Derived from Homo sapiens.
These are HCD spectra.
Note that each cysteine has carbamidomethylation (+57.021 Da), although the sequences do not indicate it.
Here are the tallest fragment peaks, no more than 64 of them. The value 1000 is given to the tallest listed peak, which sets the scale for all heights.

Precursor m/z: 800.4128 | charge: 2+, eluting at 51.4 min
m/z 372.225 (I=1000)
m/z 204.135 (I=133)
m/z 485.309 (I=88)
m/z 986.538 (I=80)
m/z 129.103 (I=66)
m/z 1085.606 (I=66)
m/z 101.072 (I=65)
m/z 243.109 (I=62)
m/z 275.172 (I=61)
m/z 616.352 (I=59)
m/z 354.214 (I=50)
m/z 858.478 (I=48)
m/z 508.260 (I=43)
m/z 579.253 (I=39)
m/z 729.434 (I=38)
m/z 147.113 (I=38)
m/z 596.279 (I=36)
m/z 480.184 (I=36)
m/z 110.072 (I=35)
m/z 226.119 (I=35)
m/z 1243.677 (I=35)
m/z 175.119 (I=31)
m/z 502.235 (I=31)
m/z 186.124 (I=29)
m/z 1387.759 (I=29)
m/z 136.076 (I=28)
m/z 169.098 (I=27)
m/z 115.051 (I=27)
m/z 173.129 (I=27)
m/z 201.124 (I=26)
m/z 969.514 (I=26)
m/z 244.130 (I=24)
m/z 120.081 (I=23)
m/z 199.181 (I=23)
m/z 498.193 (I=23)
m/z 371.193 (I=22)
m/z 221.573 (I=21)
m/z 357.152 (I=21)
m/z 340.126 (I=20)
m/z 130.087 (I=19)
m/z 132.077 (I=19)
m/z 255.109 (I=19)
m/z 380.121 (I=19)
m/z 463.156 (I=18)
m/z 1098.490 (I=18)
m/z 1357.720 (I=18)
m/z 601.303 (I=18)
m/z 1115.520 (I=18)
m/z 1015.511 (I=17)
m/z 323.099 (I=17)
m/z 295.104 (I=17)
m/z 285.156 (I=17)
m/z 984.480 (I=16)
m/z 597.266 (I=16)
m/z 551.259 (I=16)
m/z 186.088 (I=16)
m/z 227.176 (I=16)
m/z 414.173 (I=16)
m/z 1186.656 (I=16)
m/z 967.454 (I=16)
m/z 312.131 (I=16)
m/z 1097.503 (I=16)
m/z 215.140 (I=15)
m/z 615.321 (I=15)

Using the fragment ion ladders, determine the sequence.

The precursor's neutral mass is 1598.811 Da, given m/z 800.4128 and charge 2+.

The y-ion series, read from the C-terminus, with a start of 19.018 (water plus a proton):
y1 147.113: +128.095 = K
y2 204.135: +57.022 = G
y3 275.172: +71.037 = A
y4 372.225: +97.053 = P
y5 485.309: +113.084 = L/I
y6 616.352: +131.043 = M
y7 729.434: +113.082 = L/I
y8 858.478: +129.044 = E
y9 986.538: +128.060 = Q
y10 1085.606: +99.068 = V
y11 1186.656: +101.050 = T
y12 1243.677: +57.021 = G
y13 1357.720: +114.043 = N
MH+ minus the last y ion: 242.10 = maybe N + Q; order not shown

b series, reading in from the N-terminus, initial value a proton (1.007):
b 115.051: +114.044 = maybe N, or G + G
b 243.109: +128.058 = Q
b 357.152: +114.043 = N
b 414.173: +57.021 = G
b 984.480: +570.307 = a gap that this step does not resolve
b 1115.520: +131.040 = M

Result: [114.044 Da]QNGTVQELMLPAGK, incomplete where a mass is shown. L = Leu or Ile.

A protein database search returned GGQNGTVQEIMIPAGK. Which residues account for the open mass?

GG weighs 114.043, for the gap of 114.044.
The whole peptide comes to 1598.809 Da, against 1598.811 measured.

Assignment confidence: confident
Assigned peaks: y1 = 147.11 | y2 = 204.14 | y3 = 275.17 | y4 = 372.23 | y5 = 485.31 | y6 = 616.35 | y7 = 729.43 | y8 = 858.48 | y9 = 986.54 | y10 = 1085.61 | y11 = 1186.66 | y12 = 1243.68 | y13 = 1357.72 | b2 = 115.05 | b3 = 243.11 | b4 = 357.15 | b5 = 414.17 | b10 = 984.48 | b11 = 1115.52 | y1-H2O = 129.10 | y1-NH3 = 130.09 | y2-H2O = 186.12 | y4-H2O = 354.21 | y9-NH3 = 969.51 | b4-NH3 = 340.13 | b6-NH3 = 498.19 | b7-H2O = 596.28 | b7-NH3 = 597.27 | b10-NH3 = 967.45 | b11-H2O = 1097.50 | b11-NH3 = 1098.49 | internal PA = 169.10 | internal TV-CO = 173.13 | internal GQ = 186.09 | internal TV = 201.12 | internal PAG = 226.12 | internal QEI = 371.19 | internal QEIM = 502.24 | imm. Q = 101.07